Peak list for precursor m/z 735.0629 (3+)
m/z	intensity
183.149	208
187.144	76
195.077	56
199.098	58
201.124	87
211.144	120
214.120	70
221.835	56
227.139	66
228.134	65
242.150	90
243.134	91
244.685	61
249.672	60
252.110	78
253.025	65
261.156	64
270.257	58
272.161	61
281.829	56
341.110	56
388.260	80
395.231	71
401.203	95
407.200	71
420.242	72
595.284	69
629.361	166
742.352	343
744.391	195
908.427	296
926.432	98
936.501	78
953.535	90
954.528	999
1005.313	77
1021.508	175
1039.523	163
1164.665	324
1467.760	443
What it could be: {"NHITEFPSIPLPIN[+0.9840]GPITNK": "probable, 90%"}
Molecular formula: C101H159N25O30
Calculated mass: 2202.1685 Da
Error: -0.7 ppm
Intensity explained: 63%
Cleavages seen: 9 of 19
Protein match: DNA-directed RNA polymerase III subunit RPC7 (RPC31, P17890)
Residues: 31-50
Precursor neutral mass: 2202.167 Da
Residues whose order the peaks leave open: N1-H2, I3-E5, P7-S8, P10-L11, P12-I13, G15-T18, N19-K20
Fragment ions:
261.156 → y2
629.361 → y6
744.391 → y7
954.528 → y9
1164.665 → y11
252.110 → b2
595.284 → b5
742.352 → b6
926.432 → b8
1039.523 → b9
908.427 → b8-H2O
1021.508 → b9-H2O
183.149 → int(IP-CO)
201.124 → int(SI)
211.144 → int(IP)
395.231 → int(PSIP)

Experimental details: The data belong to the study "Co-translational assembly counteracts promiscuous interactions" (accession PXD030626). Sample species: Saccharomyces cerevisiae. Experimental condition: material: affinity pull-down eluate. Enzymatic digestion was performed using trypsin. The instrument used was Orbitrap Fusion Lumos. Peaks come from MaxQuant's processed lists, in which most multiply charged fragments are given as 1+.